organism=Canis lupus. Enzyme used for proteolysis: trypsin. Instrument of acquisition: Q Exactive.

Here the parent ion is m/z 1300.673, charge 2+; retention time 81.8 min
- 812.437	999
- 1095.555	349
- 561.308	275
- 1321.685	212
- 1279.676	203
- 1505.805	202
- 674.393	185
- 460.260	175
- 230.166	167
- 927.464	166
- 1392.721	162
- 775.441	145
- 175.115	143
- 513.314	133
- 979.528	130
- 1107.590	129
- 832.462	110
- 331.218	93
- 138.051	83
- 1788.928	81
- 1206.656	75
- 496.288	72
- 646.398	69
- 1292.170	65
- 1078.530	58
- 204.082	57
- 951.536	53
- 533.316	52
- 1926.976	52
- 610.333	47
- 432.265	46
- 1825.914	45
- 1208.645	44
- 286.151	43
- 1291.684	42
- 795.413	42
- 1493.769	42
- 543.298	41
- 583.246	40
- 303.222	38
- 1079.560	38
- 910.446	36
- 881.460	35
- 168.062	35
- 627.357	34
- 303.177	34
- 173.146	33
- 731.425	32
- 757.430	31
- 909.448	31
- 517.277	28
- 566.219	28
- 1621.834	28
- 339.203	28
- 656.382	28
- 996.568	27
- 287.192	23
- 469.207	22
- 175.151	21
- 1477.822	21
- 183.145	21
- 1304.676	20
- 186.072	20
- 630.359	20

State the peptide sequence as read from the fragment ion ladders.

The 2+ precursor at m/z 1300.673 corresponds to a neutral mass of 2599.331 Da.

y ions in order from the C-terminus, measured from water plus a proton (19.018):
y2 303.177: +284.159 = a gap consistent with Q + R
y4 513.314: +210.137 = a gap consistent with L/I + P
y5 627.357: +114.043 = N
y7 812.437: +185.080 = a gap consistent with A + N, or G + Q
y8 927.464: +115.027 = a mass that would fit D
y10 1095.555: +168.091 = a gap consistent with A + P
y11 1208.645: +113.090 = L/I
y12 1279.676: +71.031 = A
y14 1493.769: +214.093 = a gap consistent with D + V
y15 1621.834: +128.065 = Q
y17 1825.914: +204.080 = a gap consistent with F + G
y18 1926.976: +101.062 = T
Spacing between the final y ion and MH+: 673.36 = an unassigned stretch

Stepping through the b ions from the N-terminus, beginning from a proton (1.007):
b1 331.218: +330.211 = T with the terminal +229.16
b2 460.260: +129.042 = E
b3 561.308: +101.048 = T
b4 674.393: +113.085 = L/I
b5 775.441: +101.048 = T
b6 832.462: +57.021 = G
b7 979.528: +147.066 = F
b8 1107.590: +128.062 = Q
b9 1206.656: +99.066 = V
b10 1321.685: +115.029 = D
b11 1392.721: +71.036 = A
b12 1505.805: +113.084 = L/I
b 1788.928: +283.123 = a gap consistent with P + W

Together the steps give (+229.16)-TETLTGFQVDAL[gap 168.091][gap 115.027][gap 185.080]N[gap 210.137][gap 284.159], with each open stretch written as its mass. L is written for L/I.

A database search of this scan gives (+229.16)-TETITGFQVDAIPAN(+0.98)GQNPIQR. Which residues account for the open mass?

168.091: PA, 168.090 by calculation
115.027: N(+0.98), 115.027 by calculation
185.080: GQ, 185.080 by calculation
210.137: PI, 210.137 by calculation
284.159: QR, 284.160 by calculation
Peptide mass: 2599.344 Da (calculated).

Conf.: secure
What each peak is: 286.151 = y2-NH3; 303.177 = y2; 303.222 = a1; 331.218 = b1; 339.203 = int PIQ; 432.265 = a2; 460.260 = b2; 469.207 = int PAN(+0.98)GQ; 496.288 = y4-NH3; 513.314 = y4; 533.316 = a3; 543.298 = b3-H2O; 561.308 = b3; 583.246 = int PAN(+0.98)GQN; 610.333 = y5-NH3; 627.357 = y5; 646.398 = a4; 656.382 = b4-H2O; 674.393 = b4; 757.430 = b5-H2O; 775.441 = b5; 795.413 = y7-NH3; 812.437 = y7; 832.462 = b6; 910.446 = y8-NH3; 927.464 = y8; 951.536 = a7; 979.528 = b7; 1078.530 = y10-NH3; 1095.555 = y10; 1107.590 = b8; 1206.656 = b9; 1208.645 = y11; 1279.676 = y12; 1291.684 = precursor-H2O²⁺; 1292.170 = precursor-NH3²⁺; 1321.685 = b10; 1392.721 = b11; 1493.769 = y14; 1505.805 = b12; 1621.834 = y15; 1788.928 = b15; 1825.914 = y17; 1926.976 = y18